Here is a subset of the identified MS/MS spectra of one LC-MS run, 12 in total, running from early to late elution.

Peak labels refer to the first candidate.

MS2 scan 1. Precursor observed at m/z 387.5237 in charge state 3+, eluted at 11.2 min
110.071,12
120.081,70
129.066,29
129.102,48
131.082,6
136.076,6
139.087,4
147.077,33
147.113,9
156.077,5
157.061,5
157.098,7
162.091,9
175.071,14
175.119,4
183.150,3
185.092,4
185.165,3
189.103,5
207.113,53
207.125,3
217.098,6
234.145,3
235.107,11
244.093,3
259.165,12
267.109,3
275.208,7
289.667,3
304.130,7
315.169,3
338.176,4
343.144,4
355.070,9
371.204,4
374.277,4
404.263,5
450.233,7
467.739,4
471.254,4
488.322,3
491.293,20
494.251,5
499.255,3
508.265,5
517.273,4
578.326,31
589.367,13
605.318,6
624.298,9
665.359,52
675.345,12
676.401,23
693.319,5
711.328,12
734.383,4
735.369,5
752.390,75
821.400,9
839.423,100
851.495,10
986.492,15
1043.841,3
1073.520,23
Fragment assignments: y1 +K (147.113), y3 +TR (404.263), y4 +S (491.293), y5 +S (578.326), y5++ (289.667), y6 +S (665.359), y7 +S (752.390), y8 +S (839.423), y9 +F (986.492), y10 +S (1073.520), b2 +SS (175.071), y1-H2O (129.102), y7-H2O (734.383), y7-NH3 (735.369), b2-H2O (157.061), b3-H2O (304.130), a2 (147.077), SF-CO internal (207.113), SF-H2O internal (217.098), SF internal (235.107), immonium F (120.081)
Suggested sequence: SSFSSSSSTRK, probability 99%

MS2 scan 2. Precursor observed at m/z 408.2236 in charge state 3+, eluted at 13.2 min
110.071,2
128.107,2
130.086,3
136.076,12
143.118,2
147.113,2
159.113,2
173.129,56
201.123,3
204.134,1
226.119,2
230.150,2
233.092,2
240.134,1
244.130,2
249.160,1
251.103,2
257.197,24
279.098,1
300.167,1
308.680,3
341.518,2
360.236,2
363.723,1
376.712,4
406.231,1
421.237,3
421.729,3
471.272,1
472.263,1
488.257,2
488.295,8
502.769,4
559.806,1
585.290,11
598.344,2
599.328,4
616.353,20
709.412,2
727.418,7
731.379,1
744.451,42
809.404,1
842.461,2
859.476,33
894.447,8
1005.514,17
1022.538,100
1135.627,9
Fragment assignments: y1 +K (147.113), y2 +G (204.134), y3 +R (360.236), y4 +Q (488.295), y5 +Q (616.353), y5++ (308.680), y6 +K (744.451), y7 +D (859.476), y8 +Y (1022.538), y8+++ (341.518), y9 +L (1135.627), b2 +SL (201.123), y1-NH3 (130.086), y4-NH3 (471.272), y5-NH3 (599.328), y5-NH3++ (300.167), y6-NH3 (727.418), y7-H2O++ (421.237), y7-NH3++ (421.729), y8-NH3 (1005.514), y8-H2O++ (502.769), y9-NH3++ (559.806), a2 (173.129), DK internal (244.130), YD-CO internal (251.103), YD internal (279.098), immonium Y (136.076)
Suggested sequence: SLYDKQQRGK, probability 99%

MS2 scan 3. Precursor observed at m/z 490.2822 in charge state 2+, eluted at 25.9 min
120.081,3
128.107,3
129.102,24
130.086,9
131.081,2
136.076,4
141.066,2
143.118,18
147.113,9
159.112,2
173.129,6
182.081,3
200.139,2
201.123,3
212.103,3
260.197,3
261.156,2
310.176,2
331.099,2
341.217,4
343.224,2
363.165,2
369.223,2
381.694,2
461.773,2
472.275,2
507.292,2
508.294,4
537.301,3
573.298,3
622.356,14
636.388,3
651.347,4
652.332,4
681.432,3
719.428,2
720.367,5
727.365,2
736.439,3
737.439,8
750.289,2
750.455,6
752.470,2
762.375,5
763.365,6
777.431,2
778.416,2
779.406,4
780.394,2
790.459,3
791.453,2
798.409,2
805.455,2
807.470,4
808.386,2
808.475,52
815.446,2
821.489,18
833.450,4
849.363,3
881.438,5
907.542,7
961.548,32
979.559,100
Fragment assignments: y1 +K (147.113), y2 +L (260.197), y5 +SQF (622.356), y6 +K (750.455), y7 +A (821.489), y8++ +T (461.773), b6 (573.298), b7 +F (720.367), b8 +L (833.450), y1-H2O (129.102), y1-NH3 (130.086), b2-H2O (141.066), b3-H2O (212.103), b8-H2O (815.446), a2 (131.081), a8 (805.455), p (979.559), immonium F (120.081)
Suggested sequence: GTAKSQFLK, probability 99%

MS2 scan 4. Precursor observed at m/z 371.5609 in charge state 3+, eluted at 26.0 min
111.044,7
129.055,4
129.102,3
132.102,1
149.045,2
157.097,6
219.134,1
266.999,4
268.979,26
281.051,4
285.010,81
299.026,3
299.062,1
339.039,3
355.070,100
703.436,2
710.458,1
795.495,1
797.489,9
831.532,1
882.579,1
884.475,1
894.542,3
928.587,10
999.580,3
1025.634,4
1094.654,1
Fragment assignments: y1 +L (132.102), y2 +S (219.134), y6 (703.436), y7 +K (831.532), y8 +P (928.587), y9 +P (1025.634), b8 (894.542), a2 (157.097)
Suggested sequence: SPPKKKDLSL, probability 90%

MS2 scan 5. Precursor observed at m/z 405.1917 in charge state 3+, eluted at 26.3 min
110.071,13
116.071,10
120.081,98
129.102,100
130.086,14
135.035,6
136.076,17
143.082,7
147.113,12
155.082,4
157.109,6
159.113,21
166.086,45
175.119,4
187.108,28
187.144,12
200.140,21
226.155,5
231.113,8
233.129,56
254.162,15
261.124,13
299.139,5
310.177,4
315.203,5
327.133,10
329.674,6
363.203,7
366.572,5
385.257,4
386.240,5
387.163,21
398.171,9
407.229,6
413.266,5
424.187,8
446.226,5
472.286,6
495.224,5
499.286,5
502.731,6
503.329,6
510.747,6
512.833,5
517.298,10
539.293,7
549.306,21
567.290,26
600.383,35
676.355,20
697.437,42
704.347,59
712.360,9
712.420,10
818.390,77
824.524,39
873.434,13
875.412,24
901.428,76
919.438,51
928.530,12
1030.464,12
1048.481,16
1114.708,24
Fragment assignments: y1 +F (166.086), b2 +RP (254.162), b5 +PSE (567.290), b6 +H (704.347), b7 +N (818.390), b8 +T (919.438), b9 +E (1048.481), b8-H2O (901.428), b9-H2O (1030.464), a5 (539.293), a6 (676.355), immonium H (110.071), immonium F (120.081)
Suggested sequence: RPPSEHNTEF, probability 99%

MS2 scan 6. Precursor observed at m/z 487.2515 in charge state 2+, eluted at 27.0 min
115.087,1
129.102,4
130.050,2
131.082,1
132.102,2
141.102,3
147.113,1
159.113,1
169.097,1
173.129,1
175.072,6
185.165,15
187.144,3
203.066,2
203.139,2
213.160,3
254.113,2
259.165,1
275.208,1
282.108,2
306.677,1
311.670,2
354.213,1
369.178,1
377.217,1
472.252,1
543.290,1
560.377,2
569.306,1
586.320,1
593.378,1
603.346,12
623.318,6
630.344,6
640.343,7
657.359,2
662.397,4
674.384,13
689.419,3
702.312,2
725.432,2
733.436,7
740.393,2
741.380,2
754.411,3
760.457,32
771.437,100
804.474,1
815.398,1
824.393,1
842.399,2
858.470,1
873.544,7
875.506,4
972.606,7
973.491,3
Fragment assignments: y1 +L (132.102), y2 +A (203.139), y6 (603.346), y7 +A (674.384), y8 +P (771.437), y9 +S (858.470), b2 +DS (203.066), b9 (842.399), y6-NH3 (586.320), y7-NH3 (657.359), y8-NH3 (754.411), y8-H2O++ (377.217), b3-H2O (282.108), b9-H2O (824.393), a2 (175.072), p (973.491), PA-CO internal (141.102), PA internal (169.097), PAGK internal (354.213), PAGKTN internal (569.306)
Suggested sequence: DSPAGKTNAL, probability 99%
Probably mixed in: VIAESVVKK, 2+, precursor 486.81. Ions: y1 (147.113), b2 (213.160), y2 (275.208), y5 (560.377), y6 (689.419), y7 (760.457), y8 (873.544)

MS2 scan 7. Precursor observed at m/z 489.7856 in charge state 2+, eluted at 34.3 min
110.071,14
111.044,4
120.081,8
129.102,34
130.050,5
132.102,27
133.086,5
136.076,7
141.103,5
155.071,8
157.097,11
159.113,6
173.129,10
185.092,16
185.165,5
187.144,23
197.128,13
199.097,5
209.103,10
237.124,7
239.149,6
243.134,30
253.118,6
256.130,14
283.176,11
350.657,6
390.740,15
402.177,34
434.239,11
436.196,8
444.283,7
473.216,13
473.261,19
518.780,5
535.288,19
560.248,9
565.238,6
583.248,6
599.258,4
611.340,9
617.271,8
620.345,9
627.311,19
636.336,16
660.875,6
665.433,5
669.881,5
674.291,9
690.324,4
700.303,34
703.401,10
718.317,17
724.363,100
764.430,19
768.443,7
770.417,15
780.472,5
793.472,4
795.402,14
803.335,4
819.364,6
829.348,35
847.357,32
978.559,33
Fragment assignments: y2 +SF (253.118), y5 +PGK (535.288), y6 +T (636.336), y7 +K (764.430), b4 (444.283), b2-H2O (197.128), a2 (187.144), p (978.559), immonium F (120.081)
Suggested sequence: TLKTPGKSF, probability 90%

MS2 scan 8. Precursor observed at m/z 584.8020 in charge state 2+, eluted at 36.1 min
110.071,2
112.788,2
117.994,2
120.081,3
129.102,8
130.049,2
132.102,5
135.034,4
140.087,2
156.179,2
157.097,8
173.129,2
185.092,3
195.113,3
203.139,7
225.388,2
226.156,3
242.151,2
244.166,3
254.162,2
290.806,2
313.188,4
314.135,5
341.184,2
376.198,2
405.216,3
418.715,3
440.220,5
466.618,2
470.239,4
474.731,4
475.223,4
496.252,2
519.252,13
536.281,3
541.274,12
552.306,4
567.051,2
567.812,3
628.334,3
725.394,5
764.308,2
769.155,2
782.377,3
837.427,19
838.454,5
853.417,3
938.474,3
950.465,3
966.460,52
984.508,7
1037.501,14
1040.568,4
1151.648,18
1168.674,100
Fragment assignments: y1 +L (132.102), y2 +A (203.139), y6 (628.334), y9 +EAR (984.508), b2 +SP (185.092), b3 +E (314.135), b5 +AR (541.274), b8 +PAQ (837.427), b9 +E (966.460), b10 +A (1037.501), b10++ (519.252), b9-H2O++ (474.731), b9-NH3++ (475.223), a2 (157.097), a9 (938.474), RP internal (254.162)
Suggested sequence: SPEARPAQEAL, probability 99%

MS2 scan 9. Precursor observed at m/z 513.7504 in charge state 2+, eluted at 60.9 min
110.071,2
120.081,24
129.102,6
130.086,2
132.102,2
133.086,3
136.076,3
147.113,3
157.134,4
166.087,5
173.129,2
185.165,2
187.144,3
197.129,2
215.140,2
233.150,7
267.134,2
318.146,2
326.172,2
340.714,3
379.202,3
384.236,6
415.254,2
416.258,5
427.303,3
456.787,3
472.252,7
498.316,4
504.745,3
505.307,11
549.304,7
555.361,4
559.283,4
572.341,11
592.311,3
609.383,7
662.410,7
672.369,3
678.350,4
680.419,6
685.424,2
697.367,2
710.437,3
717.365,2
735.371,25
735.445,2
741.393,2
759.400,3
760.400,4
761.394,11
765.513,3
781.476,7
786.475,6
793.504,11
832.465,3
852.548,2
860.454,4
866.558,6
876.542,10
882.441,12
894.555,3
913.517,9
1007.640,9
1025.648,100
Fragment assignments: y1 +K (147.113), y3 +TM (379.202), y5 +GL (549.304), y6 +E (678.350), y7 +G (735.371), y8 +F (882.441), y1-H2O (129.102), y1-NH3 (130.086), y7-H2O (717.365), p-H2O++ (504.745), immonium F (120.081)
Suggested sequence: GSFGEGLTMK, probability 99%

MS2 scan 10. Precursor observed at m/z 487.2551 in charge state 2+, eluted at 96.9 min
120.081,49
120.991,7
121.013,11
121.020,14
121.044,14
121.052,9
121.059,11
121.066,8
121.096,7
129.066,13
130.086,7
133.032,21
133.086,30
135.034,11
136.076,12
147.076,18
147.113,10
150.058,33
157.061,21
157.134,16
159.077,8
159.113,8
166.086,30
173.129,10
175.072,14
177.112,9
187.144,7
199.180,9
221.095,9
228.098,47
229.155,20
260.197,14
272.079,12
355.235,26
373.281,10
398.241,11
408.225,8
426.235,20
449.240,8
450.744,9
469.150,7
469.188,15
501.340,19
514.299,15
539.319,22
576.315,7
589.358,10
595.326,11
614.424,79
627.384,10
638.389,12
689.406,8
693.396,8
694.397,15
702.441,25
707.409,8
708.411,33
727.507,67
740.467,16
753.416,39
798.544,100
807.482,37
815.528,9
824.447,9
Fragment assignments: y1 +M (150.058), y2 +A (221.095), b5 (426.235), b6 +L (539.319), b7 +V (638.389), b8 +D (753.416), b9 +A (824.447), b5-H2O (408.225), a5 (398.241)
Suggested sequence: SPAGILVDAM, probability 90%

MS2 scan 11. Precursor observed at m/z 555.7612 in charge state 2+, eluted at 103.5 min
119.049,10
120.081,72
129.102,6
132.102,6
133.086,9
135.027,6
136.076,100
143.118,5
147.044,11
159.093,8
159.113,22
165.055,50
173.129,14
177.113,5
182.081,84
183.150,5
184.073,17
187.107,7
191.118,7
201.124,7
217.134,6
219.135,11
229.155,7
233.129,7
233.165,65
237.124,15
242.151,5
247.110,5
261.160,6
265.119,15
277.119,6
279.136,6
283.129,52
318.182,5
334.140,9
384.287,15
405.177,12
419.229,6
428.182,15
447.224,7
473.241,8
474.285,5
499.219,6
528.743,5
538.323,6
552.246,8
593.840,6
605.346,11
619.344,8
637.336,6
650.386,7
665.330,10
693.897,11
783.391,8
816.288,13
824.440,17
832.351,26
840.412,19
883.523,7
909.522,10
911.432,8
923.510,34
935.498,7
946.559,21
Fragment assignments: y1 +Y (182.081), y2 +T (283.129), b2 +FI (261.160), b3 +G (318.182), b4 +E (447.224), b6 +FA (665.330), y2-H2O (265.119), y3-H2O (428.182), y4-H2O (499.219), y7-H2O (832.351), b8-H2O (911.432), a2 (233.165), a4 (419.229), a6 (637.336), EF internal (277.119), GEF internal (334.140), GEFA internal (405.177), immonium F (120.081), immonium Y (136.076)
Suggested sequence: FIGEFAYTY, probability 99%

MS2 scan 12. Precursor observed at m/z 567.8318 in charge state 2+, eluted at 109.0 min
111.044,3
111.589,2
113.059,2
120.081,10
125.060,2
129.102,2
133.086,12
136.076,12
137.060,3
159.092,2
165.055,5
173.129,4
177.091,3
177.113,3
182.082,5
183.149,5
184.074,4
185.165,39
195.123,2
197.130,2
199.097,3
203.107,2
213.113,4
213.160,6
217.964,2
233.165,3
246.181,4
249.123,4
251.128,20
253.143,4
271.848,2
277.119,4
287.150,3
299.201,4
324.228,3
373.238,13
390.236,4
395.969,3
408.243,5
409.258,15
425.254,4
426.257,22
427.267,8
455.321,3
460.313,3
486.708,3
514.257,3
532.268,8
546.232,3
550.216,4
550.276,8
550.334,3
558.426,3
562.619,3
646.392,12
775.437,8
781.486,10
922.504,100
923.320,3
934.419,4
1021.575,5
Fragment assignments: y2 +VK (246.181), y4 +TI (460.313), y5 +W (646.392), y6 +E (775.437), y7 +F (922.504), y8 +V (1021.575), b2 +LV (213.160), y1-H2O (129.102), a2 (185.165), FE-CO internal (249.123), FE internal (277.119), immonium F (120.081), immonium W (159.092)
Suggested sequence: LVFEWTIVK, probability 99%

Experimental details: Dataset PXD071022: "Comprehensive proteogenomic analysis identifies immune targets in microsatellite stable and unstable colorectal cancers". The sample was sourced from Homo sapiens. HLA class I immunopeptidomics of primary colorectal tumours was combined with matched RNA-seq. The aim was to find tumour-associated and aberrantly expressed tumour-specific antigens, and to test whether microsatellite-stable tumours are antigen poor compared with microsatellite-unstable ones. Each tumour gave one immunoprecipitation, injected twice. The sample: material: primary tumor tissue (colon); clinical group: colorectal adenocarcinoma; extract: HLA class I peptides (W6/32 immunoprecipitation). The peptides were not produced by a protease digestion step. For these measurements the instrument was Orbitrap Ascend.